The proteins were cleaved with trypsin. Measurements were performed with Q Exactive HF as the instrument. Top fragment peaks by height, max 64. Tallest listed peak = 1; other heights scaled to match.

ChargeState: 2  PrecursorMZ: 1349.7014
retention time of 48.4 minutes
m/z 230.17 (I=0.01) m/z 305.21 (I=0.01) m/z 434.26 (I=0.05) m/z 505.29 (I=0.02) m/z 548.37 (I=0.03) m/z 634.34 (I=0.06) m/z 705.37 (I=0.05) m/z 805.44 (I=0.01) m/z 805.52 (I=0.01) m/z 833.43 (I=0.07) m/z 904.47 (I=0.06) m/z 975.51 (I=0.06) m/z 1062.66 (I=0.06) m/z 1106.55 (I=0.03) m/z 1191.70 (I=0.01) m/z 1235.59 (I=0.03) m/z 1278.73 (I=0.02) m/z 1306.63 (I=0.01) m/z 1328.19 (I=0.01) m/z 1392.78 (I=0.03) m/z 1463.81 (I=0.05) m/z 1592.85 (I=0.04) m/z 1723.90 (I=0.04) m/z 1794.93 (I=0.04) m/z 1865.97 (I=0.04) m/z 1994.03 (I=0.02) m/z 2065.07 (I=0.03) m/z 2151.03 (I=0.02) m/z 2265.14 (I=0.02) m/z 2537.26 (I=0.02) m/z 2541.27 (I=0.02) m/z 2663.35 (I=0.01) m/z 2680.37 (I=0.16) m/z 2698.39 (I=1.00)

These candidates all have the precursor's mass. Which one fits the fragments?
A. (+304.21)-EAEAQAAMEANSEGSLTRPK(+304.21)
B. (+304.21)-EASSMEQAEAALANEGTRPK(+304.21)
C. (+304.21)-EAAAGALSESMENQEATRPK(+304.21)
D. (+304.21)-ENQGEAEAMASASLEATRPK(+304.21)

Chosen: A ((+304.21)-EAEAQAAMEANSEGSLTRPK(+304.21)).

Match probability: 99%
Explained peaks: 2698.39 [precursor] | 833.43 [b5] | 904.47 [b6] | 634.34 [b3] | 1062.66 [y7] | 975.51 [b7] | 1463.81 [y11] | 705.37 [b4] | 434.26 [b1] | 1794.93 [y14] | 1865.97 [y15] | 1723.90 [y13] | 1592.85 [y12] | 1235.59 [b9] | 548.37 [y2] | 2065.07 [y17] | 1392.78 [y10] | 1106.55 [b8] | 505.29 [b2] | 2265.14 [y19] | 1278.73 [y9] | 2151.03 [b18] | 1994.03 [y16] | 1306.63 [b10] | 1191.70 [y8] | 805.44 [a5] | 805.52 [y4] | 305.21 [whole tag]